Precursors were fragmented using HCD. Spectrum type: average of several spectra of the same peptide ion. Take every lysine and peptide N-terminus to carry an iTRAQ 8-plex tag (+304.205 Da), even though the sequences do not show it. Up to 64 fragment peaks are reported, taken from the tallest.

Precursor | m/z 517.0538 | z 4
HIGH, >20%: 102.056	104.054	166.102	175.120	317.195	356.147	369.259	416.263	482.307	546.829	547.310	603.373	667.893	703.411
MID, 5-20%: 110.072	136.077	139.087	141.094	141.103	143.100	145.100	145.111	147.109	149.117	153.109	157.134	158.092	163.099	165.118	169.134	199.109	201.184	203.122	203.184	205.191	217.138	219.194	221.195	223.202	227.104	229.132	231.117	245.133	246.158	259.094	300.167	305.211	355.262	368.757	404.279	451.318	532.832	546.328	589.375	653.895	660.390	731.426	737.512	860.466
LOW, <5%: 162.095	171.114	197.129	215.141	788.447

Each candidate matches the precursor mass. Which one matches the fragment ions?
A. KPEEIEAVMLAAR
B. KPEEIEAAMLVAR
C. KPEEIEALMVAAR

C fits best. Totals of matched b and y ions: 13 for A, 12 for B and 15 for C.

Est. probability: 99%
Fragment annotation: 102.056 is imm. E; 104.054 is imm. M; 158.092 is y1-NH3; 171.114 is VA internal; 175.120 is y1; 199.109 is PE-CO internal; 203.122 is MV-CO internal; 217.138 is LM-CO internal; 227.104 is PE internal; 229.132 is y2-NH3; 231.117 is MV internal; 245.133 is LM internal; 246.158 is y2; 259.094 is EE internal; 300.167 is y3-NH3; 305.211 is intact tag; 317.195 is y3; 356.147 is PEE internal; 369.259 is b1²⁺; 416.263 is y4; 482.307 is b3²⁺; 546.829 is b4²⁺; 547.310 is y5; 603.373 is b5²⁺; 660.390 is y6; 667.893 is b6²⁺; 703.411 is b7²⁺; 731.426 is y7; 737.512 is b1; 860.466 is y8